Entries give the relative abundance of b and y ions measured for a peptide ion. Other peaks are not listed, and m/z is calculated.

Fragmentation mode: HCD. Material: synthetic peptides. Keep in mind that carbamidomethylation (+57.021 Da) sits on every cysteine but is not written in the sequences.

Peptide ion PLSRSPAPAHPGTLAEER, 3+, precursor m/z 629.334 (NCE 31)
175.119 6 = y1 | 211.144 1 = b2 | 304.162 13 = y2
355.203 3 = b7^2+ | 403.730 5 = b8^2+ | 436.727 31 = y8^2+
439.248 6 = b9^2+ | 454.277 2 = b4 | 504.241 5 = y4
505.257 7 = y9^2+ | 507.778 27 = b10^2+ | 541.309 1 = b5
584.815 1 = b12^2+ | 589.302 5 = y11^2+ | 617.325 5 = y5
673.347 1 = y13^2+ | 709.399 14 = b7 | 718.373 6 = y6
727.399 1 = b15^2+ | 775.394 15 = y7 | 791.920 7 = b16^2+
806.452 1 = b8 | 838.429 3 = y16^2+ | 856.442 3 = b17^2+
872.447 100 = y8 | 877.489 54 = b9 | 894.971 1 = y17^2+
1009.506 3 = y9 | 1014.548 22 = b10

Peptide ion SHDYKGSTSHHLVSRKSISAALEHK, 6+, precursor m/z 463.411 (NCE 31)
142.589 7 = y2^2+ | 147.113 51 = y1 | 225.098 97 = b2
263.653 18 = y4^2+ | 284.172 53 = y2 | 299.171 21 = y5^2+
340.125 100 = b3 | 344.656 6 = b6^2+ | 413.214 49 = y3
503.188 16 = b4 | 513.639 12 = y14^3+ | 526.298 72 = y4
542.311 12 = y10^2+ | 550.741 30 = b10^2+ | 559.325 14 = y15^3+
597.336 41 = y5 | 619.271 12 = b11^2+ | 667.704 12 = y18^3+
668.373 15 = y6 | 713.412 10 = y13^2+ | 750.717 12 = b21^3+
755.405 9 = y7 | 769.954 9 = y14^2+ | 876.385 8 = b8

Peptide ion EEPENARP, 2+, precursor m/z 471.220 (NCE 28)
116.071 5 = y1 | 259.092 7 = b2 | 293.651 5 = y5^2+
342.177 100 = y6^2+ | 343.209 8 = y3 | 457.252 32 = y4
586.294 33 = y5 | 683.347 66 = y6

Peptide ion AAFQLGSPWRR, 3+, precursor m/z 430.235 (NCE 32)
143.081 16 = b2 | 175.119 23 = y1 | 290.150 2 = b3
307.680 11 = y4^2+ | 331.220 1 = y2 | 351.196 5 = y5^2+
379.706 37 = y6^2+ | 418.208 1 = b4 | 436.248 87 = y7^2+
500.278 73 = y8^2+ | 517.299 1 = y3 | 573.812 100 = y9^2+
609.331 33 = y10^2+ | 614.352 5 = y4 | 701.384 2 = y5
758.406 7 = y6 | 871.490 5 = y7

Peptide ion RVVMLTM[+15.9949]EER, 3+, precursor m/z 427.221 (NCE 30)
175.119 27 = y1 | 256.177 7 = b2 | 290.623 2 = y4^2+
304.162 32 = y2 | 341.147 7 = y5^2+ | 350.712 2 = b6^2+
355.245 60 = b3 | 433.204 34 = y3 | 486.286 100 = b4
580.240 33 = y4 | 599.370 39 = b5 | 681.287 29 = y5
700.417 5 = b6 | 794.371 4 = y6

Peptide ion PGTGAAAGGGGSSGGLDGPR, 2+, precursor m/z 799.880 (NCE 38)
155.081 15 = b2 | 175.119 7 = y1 | 256.129 13 = b3
272.172 3 = y2 | 313.151 11 = b4 | 329.193 100 = y3
384.188 12 = b5 | 444.220 2 = y4 | 455.225 6 = b6
508.741 1 = y12^2+ | 526.262 2 = b7 | 537.252 1 = y13^2+
557.304 1 = y5 | 572.771 1 = y14^2+ | 583.283 1 = b8
608.289 1 = y15^2+ | 614.326 1 = y6 | 640.305 1 = b9
671.347 3 = y7 | 754.348 1 = b11 | 758.379 3 = y8
845.411 2 = y9 | 902.433 3 = y10 | 959.454 4 = y11
1016.476 7 = y12 | 1073.497 23 = y13 | 1144.534 16 = y14
1215.571 10 = y15 | 1270.566 1 = b17 | 1286.608 3 = y16
1343.630 3 = y17 | 1444.677 1 = y18 | 1501.699 2 = y19